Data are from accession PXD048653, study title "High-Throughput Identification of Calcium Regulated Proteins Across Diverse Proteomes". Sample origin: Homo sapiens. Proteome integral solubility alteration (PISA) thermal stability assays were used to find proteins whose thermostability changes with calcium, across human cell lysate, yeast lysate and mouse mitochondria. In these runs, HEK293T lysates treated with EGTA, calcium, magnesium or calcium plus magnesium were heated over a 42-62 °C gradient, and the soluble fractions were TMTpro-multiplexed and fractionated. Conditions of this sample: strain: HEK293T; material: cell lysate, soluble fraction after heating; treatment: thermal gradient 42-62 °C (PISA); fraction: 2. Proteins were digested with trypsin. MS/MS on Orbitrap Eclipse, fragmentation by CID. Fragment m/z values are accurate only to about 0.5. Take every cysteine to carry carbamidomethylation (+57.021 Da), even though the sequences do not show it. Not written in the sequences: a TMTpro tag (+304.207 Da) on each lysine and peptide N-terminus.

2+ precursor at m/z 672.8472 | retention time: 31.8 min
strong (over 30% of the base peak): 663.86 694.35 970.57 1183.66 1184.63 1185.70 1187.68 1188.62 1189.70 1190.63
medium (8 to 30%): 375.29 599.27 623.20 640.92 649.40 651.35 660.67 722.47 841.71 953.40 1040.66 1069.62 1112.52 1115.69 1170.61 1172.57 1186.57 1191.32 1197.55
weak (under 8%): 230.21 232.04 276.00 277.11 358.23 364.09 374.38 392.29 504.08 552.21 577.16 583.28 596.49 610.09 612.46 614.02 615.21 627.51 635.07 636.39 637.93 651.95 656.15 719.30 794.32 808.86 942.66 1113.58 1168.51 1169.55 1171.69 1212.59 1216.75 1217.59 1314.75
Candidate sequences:
* SCAAFEVTR: very strong
Calculated mass: 1343.6828 Da | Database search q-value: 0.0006 | Protein: Molybdenum cofactor sulfurase (MOCOS, Q96EN8) | Location: 594-602 | Organism: Homo sapiens | Residues whose order the peaks leave open: F5-E6
Labelled peaks: 970.57: b(6); 663.86: parent-H2O 2+; 694.35: b(4); 375.29: y(3); 953.40: y(8); 651.35: y(5); 1069.62: b(7); 1170.61: b(8); 623.20: b(3); 722.47: y(6); 552.21: b(2); 1171.69: b(8) 13C; 358.23: y(3)-NH3; 392.29: b(1)